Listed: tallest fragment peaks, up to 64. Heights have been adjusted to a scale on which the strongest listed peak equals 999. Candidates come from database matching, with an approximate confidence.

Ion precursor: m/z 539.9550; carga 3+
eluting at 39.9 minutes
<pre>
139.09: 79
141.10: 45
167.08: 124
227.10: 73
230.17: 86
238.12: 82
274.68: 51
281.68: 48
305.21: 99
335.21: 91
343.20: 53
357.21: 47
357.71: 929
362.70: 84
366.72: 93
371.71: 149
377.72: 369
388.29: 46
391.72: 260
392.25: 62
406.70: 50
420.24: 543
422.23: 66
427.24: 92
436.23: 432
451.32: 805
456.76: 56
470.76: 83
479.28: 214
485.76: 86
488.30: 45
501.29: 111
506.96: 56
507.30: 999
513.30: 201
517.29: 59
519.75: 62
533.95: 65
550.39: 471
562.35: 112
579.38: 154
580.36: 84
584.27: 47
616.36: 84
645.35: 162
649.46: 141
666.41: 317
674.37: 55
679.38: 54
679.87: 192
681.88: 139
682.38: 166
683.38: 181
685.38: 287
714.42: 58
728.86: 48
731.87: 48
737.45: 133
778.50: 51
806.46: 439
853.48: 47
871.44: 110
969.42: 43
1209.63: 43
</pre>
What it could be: {"[TMTpro]-DPVS[Phospho]PASQK[TMTpro] isolated at M+1": "fairly confident, 90%", "[TMTpro]-RSPS[Phospho]PEEK[TMTpro]": "doubtful, 5%"}
Formula: C55[13C]14H116N13[15N]4O24P | Matched intensity: 37% | Order not shown by the fragments: S4-P5
Labelled peaks (top candidate):
281.68 → y2-NH3 2+
305.21 → cleaved tag
392.25 → a1
420.24 → b1
451.32 → y1
506.96 → p-H3PO4 3+
507.30 → p-H3PO4 3+ M+1
517.29 → b2
533.95 → p-NH3 3+
562.35 → y2-NH3
579.38 → y2
616.36 → b3
666.41 → y3
685.38 → b4-H3PO4
737.45 → y4
853.48 → b6-H3PO4

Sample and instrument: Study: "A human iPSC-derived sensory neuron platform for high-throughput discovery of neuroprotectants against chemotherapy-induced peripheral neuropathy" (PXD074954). Sample: Homo sapiens. Experimental condition: run type: fraction series; extract: Fe-NTA phosphopeptide enrichment; fraction: 14. For digestion, trypsin was used. For these measurements the instrument was Orbitrap Ascend and fragmentation was done by HCD.